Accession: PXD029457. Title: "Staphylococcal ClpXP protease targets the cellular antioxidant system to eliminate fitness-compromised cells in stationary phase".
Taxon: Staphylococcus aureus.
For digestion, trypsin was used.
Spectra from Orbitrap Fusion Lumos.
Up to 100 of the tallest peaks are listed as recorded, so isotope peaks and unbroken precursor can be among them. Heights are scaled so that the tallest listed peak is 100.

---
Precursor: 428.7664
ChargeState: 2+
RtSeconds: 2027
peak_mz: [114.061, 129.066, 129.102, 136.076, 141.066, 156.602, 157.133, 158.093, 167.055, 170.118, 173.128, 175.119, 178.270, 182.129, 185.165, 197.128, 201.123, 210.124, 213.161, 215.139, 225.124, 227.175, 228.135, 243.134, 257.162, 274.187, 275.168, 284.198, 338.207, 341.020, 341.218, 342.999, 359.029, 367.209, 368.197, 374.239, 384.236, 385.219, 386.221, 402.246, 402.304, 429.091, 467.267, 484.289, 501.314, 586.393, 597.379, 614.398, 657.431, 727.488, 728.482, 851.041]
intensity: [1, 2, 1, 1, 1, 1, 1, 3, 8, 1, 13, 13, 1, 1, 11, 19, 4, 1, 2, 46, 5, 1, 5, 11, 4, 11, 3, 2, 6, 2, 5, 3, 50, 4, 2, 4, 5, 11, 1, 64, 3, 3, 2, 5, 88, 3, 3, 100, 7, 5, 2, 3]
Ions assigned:
| m/z | ion |
|---|---|
| 158.093 | y1-NH3 |
| 175.119 | y1 |
| 185.165 | internal-LV-CO |
| 213.161 | internal-LV |
| 215.139 | a2 |
| 225.124 | b2-H2O |
| 227.175 | internal-LL |
| 228.135 | internal-VQ |
| 243.134 | b2 |
| 257.162 | y2-NH3 |
| 274.187 | y2 |
| 338.207 | b3-H2O |
| 341.218 | internal-LVQ |
| 384.236 | y3-H2O |
| 385.219 | y3-NH3 |
| 386.221 | y3-NH3 isotope |
| 402.246 | y3 |
| 484.289 | y4-NH3 |
| 501.314 | y4 |
| 614.398 | y5 |
| 727.488 | y6 |
Call: ELLVQVR [confident]
Mass error: +0.5 ppm
Matched intensity: 73%
Bonds covered: 6 of 6
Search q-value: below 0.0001
From protein: Aminomethyltransferase (gcvT, P64224)
Protein positions: 341-347
Precursor neutral mass: 855.518 Da